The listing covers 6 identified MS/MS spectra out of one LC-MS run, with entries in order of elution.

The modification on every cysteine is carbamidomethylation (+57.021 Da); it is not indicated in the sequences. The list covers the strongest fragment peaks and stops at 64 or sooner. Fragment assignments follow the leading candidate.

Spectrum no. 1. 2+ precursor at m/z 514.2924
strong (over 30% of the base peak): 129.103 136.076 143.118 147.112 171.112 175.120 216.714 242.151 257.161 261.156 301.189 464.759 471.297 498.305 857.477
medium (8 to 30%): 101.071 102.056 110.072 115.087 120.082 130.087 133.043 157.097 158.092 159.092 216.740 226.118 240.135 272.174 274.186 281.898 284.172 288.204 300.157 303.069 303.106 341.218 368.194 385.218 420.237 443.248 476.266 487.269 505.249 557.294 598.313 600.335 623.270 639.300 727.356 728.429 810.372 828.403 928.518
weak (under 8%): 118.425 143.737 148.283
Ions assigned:
- y1, 147.112
- y2, 261.156
- y4, 471.297
- y5, 600.335
- y6, 728.429
- y7, 857.477
- y8, 928.518
- y8++, 464.759
- b2, 171.112
- b3, 300.157
- b5, 557.294
- y1-H2O, 129.103
- y1-NH3, 130.087
- y7-H2O++, 420.237
- a2, 143.118
- E immonium, 102.056
Proposed peptide: VAEKEPINK (0.99)
Calculated mass: 1026.5710 Da
Precursor mass error: -0.7 ppm
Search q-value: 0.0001

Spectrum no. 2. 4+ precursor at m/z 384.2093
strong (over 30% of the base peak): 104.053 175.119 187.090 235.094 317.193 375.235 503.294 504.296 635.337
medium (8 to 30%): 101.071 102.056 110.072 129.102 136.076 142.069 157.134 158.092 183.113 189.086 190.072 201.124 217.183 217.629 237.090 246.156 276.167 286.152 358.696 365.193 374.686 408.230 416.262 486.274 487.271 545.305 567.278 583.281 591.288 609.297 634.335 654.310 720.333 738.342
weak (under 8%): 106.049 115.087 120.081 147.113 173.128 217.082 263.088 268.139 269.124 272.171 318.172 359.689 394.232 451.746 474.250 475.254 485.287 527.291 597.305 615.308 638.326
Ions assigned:
- y1, 175.119
- y2, 276.167
- y3, 375.235
- b6++, 358.696
- b7++, 408.230
- b8++, 451.746
- y1-NH3, 158.092
- y5-NH3, 615.308
- Q immonium, 101.071
- E immonium, 102.056
- H immonium, 110.072
Proposed peptide: HKHIAEVSQEVTR (0.95)
Calculated mass: 1532.8059 Da
Precursor mass error: +1.4 ppm
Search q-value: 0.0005
Likely also present: ERPPEEVAAR (3+), giving y2 246.156, b2 286.152, y3 317.193, y4 416.262, y5 545.305, b5 609.297, b6 738.342

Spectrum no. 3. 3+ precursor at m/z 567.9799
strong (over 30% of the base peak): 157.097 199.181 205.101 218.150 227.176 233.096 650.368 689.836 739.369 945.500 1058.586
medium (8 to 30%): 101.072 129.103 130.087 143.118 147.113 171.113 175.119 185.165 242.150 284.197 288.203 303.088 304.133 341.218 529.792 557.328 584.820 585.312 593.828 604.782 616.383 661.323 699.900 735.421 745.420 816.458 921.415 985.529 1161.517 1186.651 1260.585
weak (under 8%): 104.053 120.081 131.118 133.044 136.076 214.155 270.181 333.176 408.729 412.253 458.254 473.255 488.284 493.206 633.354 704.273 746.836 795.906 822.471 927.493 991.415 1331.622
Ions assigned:
- y1, 175.119
- y2, 288.203
- y4, 488.284
- y5, 616.383
- y6, 745.420
- y7, 816.458
- y7++, 408.729
- y8, 945.500
- y8++, 473.255
- y9, 1058.586
- y9++, 529.792
- y10, 1186.651
- y10++, 593.828
- y11++, 650.368
- y12++, 699.900
- y13++, 735.421
- b2, 233.096
- b3, 304.133
- y8-H2O, 927.493
- y10-H2O++, 584.820
- y10-NH3++, 585.312
- a2, 205.101
- int. AVL, 284.197
- int. VLQ, 341.218
- int. AVLQ, 412.253
- Q immonium, 101.072
- M immonium, 104.053
Proposed peptide: TMAVLQIEAEKAELR (0.99)
Calculated mass: 1700.9131 Da
Precursor mass error: +2.8 ppm
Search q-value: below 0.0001

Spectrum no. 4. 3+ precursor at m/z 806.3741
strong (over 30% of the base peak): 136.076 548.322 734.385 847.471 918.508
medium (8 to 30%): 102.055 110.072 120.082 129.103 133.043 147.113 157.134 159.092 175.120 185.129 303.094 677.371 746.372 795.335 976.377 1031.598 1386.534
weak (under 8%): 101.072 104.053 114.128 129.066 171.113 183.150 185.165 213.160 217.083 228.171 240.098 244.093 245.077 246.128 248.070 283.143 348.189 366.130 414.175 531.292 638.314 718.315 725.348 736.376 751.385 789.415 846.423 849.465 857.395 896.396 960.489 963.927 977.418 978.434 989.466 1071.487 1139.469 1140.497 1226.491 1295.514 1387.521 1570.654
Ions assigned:
- y1, 175.120
- y4, 548.322
- y5, 677.371
- y6, 734.385
- y7, 847.471
- y8, 918.508
- y9, 1031.598
- b2, 228.171
- b6, 718.315
- b9, 1139.469
- b10, 1226.491
- b11, 1386.534
- b13, 1570.654
- y4-NH3, 531.292
- int. IA-CO, 157.134
- int. LG, 171.113
- int. IA, 185.129
- int. DE-CO, 217.083
- int. DE, 245.077
- int. SC, 248.070
- E immonium, 102.055
- M immonium, 104.053
- C(cam) immonium, 133.043
- Y immonium, 136.076
Proposed peptide: VKEMDDEEYSCIALGEPLYR (0.99)
Calculated mass: 2416.0927 Da
Precursor mass error: +3.2 ppm
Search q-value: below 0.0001

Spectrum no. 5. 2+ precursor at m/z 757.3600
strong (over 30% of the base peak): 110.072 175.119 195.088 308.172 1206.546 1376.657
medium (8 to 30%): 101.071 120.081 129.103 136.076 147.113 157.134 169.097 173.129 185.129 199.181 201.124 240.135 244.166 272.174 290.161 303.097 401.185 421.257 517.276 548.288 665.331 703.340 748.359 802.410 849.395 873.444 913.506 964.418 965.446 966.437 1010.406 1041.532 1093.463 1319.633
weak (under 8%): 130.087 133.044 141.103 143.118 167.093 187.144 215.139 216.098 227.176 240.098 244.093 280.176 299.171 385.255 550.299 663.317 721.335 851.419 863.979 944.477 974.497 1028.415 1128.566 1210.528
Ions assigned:
- y1, 175.119
- y4, 548.288
- y5, 663.317
- y6, 849.395
- y7, 964.418
- y8, 1093.463
- y9, 1206.546
- y10, 1319.633
- y11, 1376.657
- b2, 195.088
- b3, 308.172
- b4, 421.257
- b5, 550.299
- b6, 665.331
- b8, 966.437
- b3-H2O, 290.161
- a2, 167.093
- a3, 280.176
- parent-H2O++, 748.359
- int. II-CO, 199.181
- int. II, 227.176
- H immonium, 110.072
Proposed peptide: HGIIEDWDLMER (0.99)
Calculated mass: 1512.7031 Da
Precursor mass error: +1.5 ppm
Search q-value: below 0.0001

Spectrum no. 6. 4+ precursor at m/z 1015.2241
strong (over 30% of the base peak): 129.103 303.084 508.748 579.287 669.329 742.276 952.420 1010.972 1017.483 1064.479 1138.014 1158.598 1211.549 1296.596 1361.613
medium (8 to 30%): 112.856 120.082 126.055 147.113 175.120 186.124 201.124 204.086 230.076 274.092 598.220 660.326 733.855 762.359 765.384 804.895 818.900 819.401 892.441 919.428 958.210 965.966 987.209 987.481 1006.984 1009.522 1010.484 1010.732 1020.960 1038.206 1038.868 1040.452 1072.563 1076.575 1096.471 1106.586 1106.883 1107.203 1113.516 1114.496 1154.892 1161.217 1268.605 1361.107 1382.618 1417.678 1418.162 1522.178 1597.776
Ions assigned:
- y1, 175.120
- y5, 579.287
- y8, 919.428
- y9++, 508.748
- y18++, 1020.960
- y19++, 1064.479
- y20++, 1138.014
- y21++, 1211.549
- y23++, 1296.596
- y24++, 1361.107
- y25++, 1417.678
- b2, 230.076
- b6, 598.220
- b8, 742.276
- b10, 952.420
- b12, 1096.471
- b14++, 669.329
- b15++, 733.855
- b16++, 762.359
- b17++, 818.900
- b18++, 892.441
- b19++, 965.966
- b14-H2O++, 660.326
- parent-H2O++++, 1010.732
- parent-NH3++++, 1010.972
- int. GK, 186.124
- int. IS, 201.124
- F immonium, 120.082
- b17++ 13C, 819.401
- y24++ 13C, 1361.613
Proposed peptide: DNSGSHGSPISGKLEGIFFSCSTEFNTGKPPQDSPYGR (0.90)
Calculated mass: 4056.8548 Da
Precursor mass error: +3.1 ppm
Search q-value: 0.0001

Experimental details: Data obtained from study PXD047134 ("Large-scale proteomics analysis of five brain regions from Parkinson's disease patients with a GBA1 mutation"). The sample derives from Homo sapiens. Recorded for this sample: material: brain tissue; clinical group: idiopathic Parkinson's disease. Protease for the digest: trypsin. Instrument used: Q Exactive HF. Fragmentation used: HCD.